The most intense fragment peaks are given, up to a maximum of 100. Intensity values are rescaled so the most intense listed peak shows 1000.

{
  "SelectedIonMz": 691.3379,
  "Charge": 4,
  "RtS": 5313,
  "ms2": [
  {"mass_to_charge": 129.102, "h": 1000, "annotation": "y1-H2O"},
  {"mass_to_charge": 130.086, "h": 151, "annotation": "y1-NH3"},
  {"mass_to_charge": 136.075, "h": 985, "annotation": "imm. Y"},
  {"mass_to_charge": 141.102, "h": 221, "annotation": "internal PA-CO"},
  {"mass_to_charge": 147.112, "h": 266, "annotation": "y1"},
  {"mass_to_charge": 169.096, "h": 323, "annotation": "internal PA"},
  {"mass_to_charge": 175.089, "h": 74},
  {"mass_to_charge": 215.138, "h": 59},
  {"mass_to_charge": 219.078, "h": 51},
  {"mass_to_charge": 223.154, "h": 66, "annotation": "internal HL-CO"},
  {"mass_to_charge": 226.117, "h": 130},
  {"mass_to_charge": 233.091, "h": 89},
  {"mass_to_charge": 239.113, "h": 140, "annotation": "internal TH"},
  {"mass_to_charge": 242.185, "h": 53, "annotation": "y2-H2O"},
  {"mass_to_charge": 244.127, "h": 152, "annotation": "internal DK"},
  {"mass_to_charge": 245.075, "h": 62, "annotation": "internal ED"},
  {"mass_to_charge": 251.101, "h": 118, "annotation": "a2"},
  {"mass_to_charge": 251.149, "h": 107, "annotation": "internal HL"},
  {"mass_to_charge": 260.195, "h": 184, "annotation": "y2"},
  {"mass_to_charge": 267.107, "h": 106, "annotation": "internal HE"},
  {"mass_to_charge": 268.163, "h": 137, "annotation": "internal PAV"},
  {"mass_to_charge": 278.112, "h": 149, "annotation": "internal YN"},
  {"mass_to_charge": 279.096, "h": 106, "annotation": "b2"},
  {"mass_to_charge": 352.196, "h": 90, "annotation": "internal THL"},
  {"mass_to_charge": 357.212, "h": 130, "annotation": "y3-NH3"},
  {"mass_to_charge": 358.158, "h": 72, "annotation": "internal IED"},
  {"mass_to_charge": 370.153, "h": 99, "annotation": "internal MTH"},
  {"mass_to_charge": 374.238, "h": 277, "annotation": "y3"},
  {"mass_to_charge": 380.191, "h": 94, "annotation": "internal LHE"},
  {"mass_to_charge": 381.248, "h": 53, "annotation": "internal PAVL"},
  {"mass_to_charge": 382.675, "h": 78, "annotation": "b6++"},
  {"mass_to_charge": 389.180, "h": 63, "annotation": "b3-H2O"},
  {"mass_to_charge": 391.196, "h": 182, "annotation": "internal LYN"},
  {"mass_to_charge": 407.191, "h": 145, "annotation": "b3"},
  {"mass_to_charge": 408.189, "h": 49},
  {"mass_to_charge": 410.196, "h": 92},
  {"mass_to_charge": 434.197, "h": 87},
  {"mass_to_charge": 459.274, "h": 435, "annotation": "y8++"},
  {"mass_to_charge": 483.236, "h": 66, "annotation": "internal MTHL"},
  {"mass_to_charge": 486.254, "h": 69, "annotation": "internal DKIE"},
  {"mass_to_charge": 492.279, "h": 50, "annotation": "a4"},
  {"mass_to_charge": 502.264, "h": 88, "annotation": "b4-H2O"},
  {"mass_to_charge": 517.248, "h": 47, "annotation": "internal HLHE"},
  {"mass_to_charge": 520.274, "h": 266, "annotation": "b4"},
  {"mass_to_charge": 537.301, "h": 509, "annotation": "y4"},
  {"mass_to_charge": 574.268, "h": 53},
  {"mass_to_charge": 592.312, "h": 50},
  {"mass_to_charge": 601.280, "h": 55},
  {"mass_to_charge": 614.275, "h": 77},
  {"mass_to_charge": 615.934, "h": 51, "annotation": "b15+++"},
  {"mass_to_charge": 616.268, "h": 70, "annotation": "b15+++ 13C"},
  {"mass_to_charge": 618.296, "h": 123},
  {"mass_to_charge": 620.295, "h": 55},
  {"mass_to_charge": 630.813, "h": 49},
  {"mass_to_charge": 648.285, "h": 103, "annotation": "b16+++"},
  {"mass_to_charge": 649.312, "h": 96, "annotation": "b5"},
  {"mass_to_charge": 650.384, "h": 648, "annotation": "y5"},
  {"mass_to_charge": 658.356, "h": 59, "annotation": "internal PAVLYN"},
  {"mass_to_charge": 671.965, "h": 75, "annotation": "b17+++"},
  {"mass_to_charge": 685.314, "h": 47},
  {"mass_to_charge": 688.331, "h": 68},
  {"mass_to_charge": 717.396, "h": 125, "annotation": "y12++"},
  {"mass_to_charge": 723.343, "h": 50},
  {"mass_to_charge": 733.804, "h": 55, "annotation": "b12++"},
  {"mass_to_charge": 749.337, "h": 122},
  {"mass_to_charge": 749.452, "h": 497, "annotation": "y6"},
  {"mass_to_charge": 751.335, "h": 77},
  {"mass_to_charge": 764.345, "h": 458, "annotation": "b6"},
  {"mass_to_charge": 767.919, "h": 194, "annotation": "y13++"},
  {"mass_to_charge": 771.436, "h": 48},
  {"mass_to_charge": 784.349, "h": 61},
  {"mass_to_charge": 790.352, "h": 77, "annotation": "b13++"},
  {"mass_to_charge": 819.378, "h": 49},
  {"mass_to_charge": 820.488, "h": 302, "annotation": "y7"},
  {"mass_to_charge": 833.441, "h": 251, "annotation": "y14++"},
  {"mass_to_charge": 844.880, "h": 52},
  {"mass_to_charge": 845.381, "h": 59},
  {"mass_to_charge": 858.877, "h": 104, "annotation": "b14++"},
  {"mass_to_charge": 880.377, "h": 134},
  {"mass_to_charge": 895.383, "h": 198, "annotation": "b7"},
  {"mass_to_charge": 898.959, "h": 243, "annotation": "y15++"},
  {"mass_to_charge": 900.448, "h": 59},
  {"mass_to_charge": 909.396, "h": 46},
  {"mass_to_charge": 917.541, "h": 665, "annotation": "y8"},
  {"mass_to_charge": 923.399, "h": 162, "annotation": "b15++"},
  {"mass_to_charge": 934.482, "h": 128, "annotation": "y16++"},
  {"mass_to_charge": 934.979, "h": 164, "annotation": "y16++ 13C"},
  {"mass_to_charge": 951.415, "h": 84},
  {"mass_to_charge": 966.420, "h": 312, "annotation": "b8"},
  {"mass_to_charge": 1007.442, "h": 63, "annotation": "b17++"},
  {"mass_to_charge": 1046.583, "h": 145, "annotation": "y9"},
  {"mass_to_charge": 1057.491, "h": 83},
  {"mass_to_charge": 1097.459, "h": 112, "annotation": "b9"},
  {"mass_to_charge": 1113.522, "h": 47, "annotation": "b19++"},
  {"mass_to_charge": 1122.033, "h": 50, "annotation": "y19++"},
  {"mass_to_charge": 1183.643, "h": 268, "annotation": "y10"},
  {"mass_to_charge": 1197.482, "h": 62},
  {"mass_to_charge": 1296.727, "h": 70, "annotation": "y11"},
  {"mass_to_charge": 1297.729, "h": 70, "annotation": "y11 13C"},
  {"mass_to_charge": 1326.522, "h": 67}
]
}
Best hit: YDKIEDMAMMTHLHEPAVLYNLK - confident
Formula: C123H192N30O36S3; Mass error: -1.9 ppm; Matched intensity: 85%; Bond coverage: 21 of 22; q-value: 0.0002; Order not shown by the fragments: Y1-D2

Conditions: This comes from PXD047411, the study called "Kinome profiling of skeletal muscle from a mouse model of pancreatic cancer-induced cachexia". The sample material stems from Mus musculus. The proteins had been digested by trypsin. Instrument = Q Exactive HF; fragmentation = HCD.